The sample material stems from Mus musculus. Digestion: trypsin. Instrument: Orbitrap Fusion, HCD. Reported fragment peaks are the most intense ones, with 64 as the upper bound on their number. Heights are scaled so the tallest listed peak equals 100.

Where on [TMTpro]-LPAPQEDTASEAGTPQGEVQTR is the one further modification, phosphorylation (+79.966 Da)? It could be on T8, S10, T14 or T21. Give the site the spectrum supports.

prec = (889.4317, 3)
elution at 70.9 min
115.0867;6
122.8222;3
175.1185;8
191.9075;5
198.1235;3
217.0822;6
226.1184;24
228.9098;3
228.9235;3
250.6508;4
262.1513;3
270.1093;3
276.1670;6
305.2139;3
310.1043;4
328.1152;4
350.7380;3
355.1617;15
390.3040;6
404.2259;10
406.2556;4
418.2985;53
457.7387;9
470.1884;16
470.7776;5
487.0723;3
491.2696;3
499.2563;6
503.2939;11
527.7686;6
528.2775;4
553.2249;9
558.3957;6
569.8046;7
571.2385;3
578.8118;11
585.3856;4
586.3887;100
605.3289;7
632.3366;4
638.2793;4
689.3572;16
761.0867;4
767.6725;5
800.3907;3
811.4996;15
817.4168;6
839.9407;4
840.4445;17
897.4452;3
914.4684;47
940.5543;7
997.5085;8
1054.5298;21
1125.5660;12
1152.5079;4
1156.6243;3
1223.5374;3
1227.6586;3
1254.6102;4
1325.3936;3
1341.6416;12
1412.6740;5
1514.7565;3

Position of the modification: T14. Written out: [TMTpro]-LPAPQEDTASEAGT[Phospho]PQGEVQTR. A fit to y10 at 1152.5079, y11 at 1223.5374 and b12 at 1514.7565 is obtained with T14 and not with S10. T14 fits y10 at 1152.5079, b9 at 1227.6586 and b12 at 1514.7565; the alternative, T8, fails to. Localization to T14 is in line with y4 at 503.2939, y6 at 689.3572 and y8 at 914.4684; localization to T21 is not.

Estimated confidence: high, 99%
Ion assignments: 175.1185 (y1) | 198.1235 (internal-PQ-CO) | 217.0822 (internal-DT) | 226.1184 (internal-PQ) | 276.1670 (y2) | 305.2139 (cleaved tag) | 355.1617 (internal-PQE) | 390.3040 (a1) | 404.2259 (y3) | 418.2985 (b1) | 457.7387 (y8 2+) | 470.1884 (internal-PQED) | 499.2563 (y9-H3PO4 2+) | 503.2939 (y4) | 527.7686 (y10-H3PO4 2+) | 558.3957 (a3) | 571.2385 (internal-PQEDT) | 586.3887 (b3) | 632.3366 (y5) | 638.2793 (internal-PAPQED) | 689.3572 (y6) | 800.3907 (y7-NH3) | 811.4996 (b5) | 817.4168 (y7) | 897.4452 (y8-NH3) | 914.4684 (y8) | 997.5085 (y9-H3PO4) | 1054.5298 (y10-H3PO4) | 1125.5660 (y11-H3PO4) | 1152.5079 (y10) | 1156.6243 (b8) | 1223.5374 (y11) | 1227.6586 (b9) | 1254.6102 (y12-H3PO4) | 1341.6416 (y13-H3PO4) | 1412.6740 (y14-H3PO4) | 1514.7565 (b12)